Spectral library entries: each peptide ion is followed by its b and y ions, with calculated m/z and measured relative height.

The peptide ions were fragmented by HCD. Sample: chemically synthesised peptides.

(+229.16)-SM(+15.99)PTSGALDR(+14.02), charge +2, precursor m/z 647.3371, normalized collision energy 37
189.135	1000 (y1)
304.162	30 (y2)
317.202	280 (b1)
415.722	20 (y8(2+))
417.246	10 (y3)
464.238	120 (b2)
488.283	20 (y4)
545.304	80 (y5)
632.336	120 (y6)
662.338	20 (b4)
733.384	30 (y7)
749.370	10 (b5)
806.392	30 (b6)
830.437	310 (y8)
877.429	60 (b7)
977.472	10 (y9)
990.513	20 (b8)
1105.540	50 (b9)

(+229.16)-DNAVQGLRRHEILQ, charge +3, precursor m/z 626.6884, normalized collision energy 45
147.076	490 (y1)
260.160	150 (y2)
345.197	260 (b1)
459.240	550 (b2)
476.278	10 (y7(2+))
502.287	340 (y4)
530.277	1000 (b3)
542.309	70 (b8(2+))
561.331	10 (y9(2+))
620.360	80 (b9(2+))
629.346	340 (b4)
639.346	20 (y5)
710.413	20 (y12(2+))
753.410	20 (b11(2+))
757.404	80 (b5)
767.434	40 (y13(2+))
795.447	30 (y6)
814.426	60 (b6)
927.510	40 (b7)
1083.611	20 (b8)

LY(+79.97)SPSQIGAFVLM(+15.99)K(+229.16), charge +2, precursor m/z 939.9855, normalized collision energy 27
357.121	150 (b2)
376.276	410 (y1)
444.153	410 (b3)
523.311	160 (y2)
628.238	110 (b5)
636.395	330 (y3)
718.413	440 (y11(2+))
735.464	220 (y4)
756.296	260 (b6)
761.929	290 (y12(2+))
869.380	290 (b7)
882.532	270 (y5)
926.402	60 (b8)
953.569	160 (y6)
1010.591	1000 (y7)
1123.675	260 (y8)
1435.818	60 (y11)

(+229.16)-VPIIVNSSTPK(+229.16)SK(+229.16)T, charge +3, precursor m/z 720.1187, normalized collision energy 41
329.239	1000 (b1)
426.291	40 (b2)
477.323	40 (y2)
509.837	190 (y5(2+))
539.375	160 (b3)
560.361	50 (y6(2+))
564.355	70 (y3)
603.877	30 (y7(2+))
647.393	50 (y8(2+))
652.460	140 (b4)
704.414	60 (y9(2+))
751.528	50 (b5)
753.948	60 (y10(2+))
810.490	60 (y11(2+))
865.571	20 (b6)
867.032	10 (y12(2+))
915.559	100 (y13(2+))
921.613	20 (y4)
1018.666	140 (y5)
1119.714	20 (y6)
1206.746	30 (y7)
1293.778	30 (y8)
1407.821	40 (y9)
1506.889	20 (y10)

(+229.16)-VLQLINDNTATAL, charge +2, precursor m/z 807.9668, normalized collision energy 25
132.102	24 (y1)
203.139	143 (y2)
304.187	238 (y3)
329.239	71 (b1)
375.224	71 (y4)
442.323	95 (b2)
476.271	24 (y5)
570.381	167 (b3)
683.465	381 (b4)
796.549	1000 (b5)
910.592	286 (b6)
1025.619	286 (b7)
1139.662	286 (b8)
1240.710	238 (b9)
1311.747	333 (b10)
1412.795	48 (b11)

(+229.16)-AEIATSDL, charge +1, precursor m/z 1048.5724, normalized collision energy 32
247.129	20 (y2)
301.207	210 (b1)
430.250	1000 (b2)
435.209	20 (y4)
543.334	680 (b3)
614.371	630 (b4)
715.419	320 (b5)
802.451	110 (b6)
917.478	410 (b7)

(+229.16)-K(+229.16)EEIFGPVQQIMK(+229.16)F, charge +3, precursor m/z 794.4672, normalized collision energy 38
166.086	40 (y1)
294.218	30 (b1(2+))
358.739	140 (b2(2+))
423.260	1000 (b3(2+))
479.802	420 (b4(2+))
523.344	380 (y2)
553.337	370 (b5(2+))
581.847	890 (b6(2+))
587.428	150 (b1)
630.374	250 (b7(2+))
654.385	600 (y3)
679.908	270 (b8(2+))
716.471	80 (b2)
743.937	200 (b9(2+))
767.469	340 (y4)
807.966	100 (b10(2+))
845.513	280 (b3)
864.508	10 (b11(2+))
895.527	200 (y5)
958.597	180 (b4)
1023.586	120 (y6)
1105.666	160 (b5)
1122.654	40 (y7)
1162.687	190 (b6)
1219.707	30 (y8)
1276.729	50 (y9)
1358.808	40 (b8)
1423.797	10 (y10)
1486.867	10 (b9)

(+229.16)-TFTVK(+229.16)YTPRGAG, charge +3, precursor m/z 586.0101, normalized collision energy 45
147.076	150 (y2)
331.218	750 (b1)
360.199	90 (y4)
457.252	640 (y5)
478.286	390 (b2)
518.334	1000 (b5(2+))
539.814	50 (y8(2+))
558.299	130 (y6)
579.334	750 (b3)
589.348	80 (y9(2+))
599.865	220 (b6(2+))
639.872	90 (y10(2+))
650.389	260 (b7(2+))
678.402	300 (b4)
713.406	70 (y11(2+))
721.363	250 (y7)
1078.621	80 (y8)

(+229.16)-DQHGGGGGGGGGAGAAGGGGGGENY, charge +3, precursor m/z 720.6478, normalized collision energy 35
182.081	50 (y1)
296.124	80 (y2)
305.661	20 (b3(2+))
345.197	120 (b1)
362.682	40 (b5(2+))
419.704	50 (b7(2+))
448.215	40 (b8(2+))
473.256	40 (b2)
476.725	80 (b9(2+))
505.236	140 (b10(2+))
533.747	180 (b11(2+))
562.258	520 (b12(2+))
597.776	390 (b13(2+))
610.315	110 (b3)
626.287	1000 (b14(2+))
661.805	510 (b15(2+))
667.336	50 (b4)
697.324	170 (b16(2+))
725.835	90 (b17(2+))
754.345	90 (b18(2+))
782.856	60 (b19(2+))
811.367	60 (b20(2+))
838.401	20 (b7)
839.878	50 (b21(2+))
895.422	30 (b8)
1009.465	30 (b10)
1066.486	20 (b11)
1123.508	30 (b12)
1194.545	40 (b13)
1251.566	30 (b14)
1322.604	30 (b15)

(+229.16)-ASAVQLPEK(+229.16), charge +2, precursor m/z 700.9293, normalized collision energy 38
301.207	300 (b1)
376.276	480 (y1)
388.239	280 (b2)
459.276	480 (b3)
505.318	50 (y2)
558.345	400 (b4)
602.371	1000 (y3)
686.403	670 (b5)
715.455	200 (y4)
799.488	280 (b6)
843.514	100 (y5)
942.582	50 (y6)
1013.619	30 (y7)
1025.583	20 (b8)
1100.651	50 (y8)

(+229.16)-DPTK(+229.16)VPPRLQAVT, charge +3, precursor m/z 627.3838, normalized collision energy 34
120.066	60 (y1)
219.134	40 (y2)
345.197	1000 (b1)
442.250	10 (b2)
450.781	290 (b4(2+))
500.316	800 (b5(2+))
543.298	20 (b3)
548.842	40 (b6(2+))
597.368	20 (b7(2+))
669.427	30 (y10(2+))
675.419	10 (b8(2+))
687.415	20 (y6)
719.951	30 (y11(2+))
731.961	20 (b9(2+))
768.477	920 (y12(2+))
784.468	50 (y7)
795.990	30 (b10(2+))
831.509	80 (b11(2+))
881.520	360 (y8)
980.589	50 (y9)
999.624	40 (b5)

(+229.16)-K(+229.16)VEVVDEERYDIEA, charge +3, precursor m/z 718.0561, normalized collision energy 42
294.218	270 (b1(2+))
343.752	140 (b2(2+))
408.273	1000 (b3(2+))
457.807	310 (b4(2+))
507.342	160 (b5(2+))
564.855	740 (b6(2+))
587.428	120 (b1)
629.376	270 (b7(2+))
693.898	160 (b8(2+))
766.373	70 (y6)
815.539	80 (b3)
895.416	130 (y7)
910.993	60 (b11(2+))
914.608	50 (b4)
1013.676	30 (b5)
1024.458	160 (y8)
1128.703	50 (b6)
1139.485	60 (y9)
1238.554	40 (y10)
1337.622	50 (y11)

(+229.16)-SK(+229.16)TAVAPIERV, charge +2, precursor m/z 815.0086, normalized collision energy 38
274.187	533 (y2)
317.202	133 (b1)
403.230	67 (y3)
473.310	400 (b5(2+))
508.829	1000 (b6(2+))
557.355	267 (b7(2+))
613.367	333 (y5)
613.897	333 (b8(2+))
656.911	200 (y10(2+))
674.460	133 (b2)
678.419	400 (b9(2+))
684.404	267 (y6)
756.469	1000 (b10(2+))
775.508	200 (b3)
783.472	133 (y7)
846.545	333 (b4)
854.509	200 (y8)
945.613	533 (b5)
955.557	200 (y9)
1016.650	733 (b6)
1226.787	67 (b8)
1312.815	67 (y10)
1355.830	200 (b9)

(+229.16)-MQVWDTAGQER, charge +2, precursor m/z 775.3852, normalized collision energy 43
175.119	680 (y1)
304.162	80 (y2)
361.211	670 (b1)
432.220	50 (y3)
489.269	1000 (b2)
560.279	70 (y5)
588.338	510 (b3)
661.326	750 (y6)
774.417	90 (b4)
776.353	90 (y7)
889.444	320 (b5)
962.433	110 (y8)
990.492	60 (b6)
1061.501	80 (y9)
1118.550	30 (b8)
1189.560	40 (y10)